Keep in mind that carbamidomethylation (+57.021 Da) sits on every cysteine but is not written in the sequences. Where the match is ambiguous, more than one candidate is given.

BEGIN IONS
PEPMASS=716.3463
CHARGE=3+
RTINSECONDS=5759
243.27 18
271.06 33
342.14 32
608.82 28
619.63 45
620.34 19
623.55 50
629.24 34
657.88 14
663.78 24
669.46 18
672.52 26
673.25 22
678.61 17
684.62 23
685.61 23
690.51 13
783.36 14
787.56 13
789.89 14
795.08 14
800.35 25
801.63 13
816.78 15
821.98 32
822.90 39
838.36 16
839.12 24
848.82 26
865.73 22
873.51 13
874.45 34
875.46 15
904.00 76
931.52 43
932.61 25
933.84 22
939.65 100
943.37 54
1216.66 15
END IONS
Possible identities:
  [Delta:H(2)C(2)]-DEAYFKIHGEPLFSSHML (40%)
Peaks accounted for:
y8	931.52
y12(2+)	684.62
y14(2+)	821.98
y17(3+)	669.46
b2	271.06
b3	342.14
b10	1216.66
b10(2+)	608.82
b13(2+)	787.56
b15(2+)	874.45
b16(2+)	943.37
b16(3+)	629.24
y8 isotope	932.61

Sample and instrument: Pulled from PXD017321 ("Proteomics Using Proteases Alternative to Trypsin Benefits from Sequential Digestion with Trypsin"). Sampled organism(s): Schizosaccharomyces pombe OY26. The sample: strain: oy26; material: whole cell lysate; extract: in-gel digest with AspN. The protease here was Asp-N. Fragmentation was carried out by CID, with LTQ Orbitrap Elite as the instrument. Fragment tolerance: 0.5 m/z.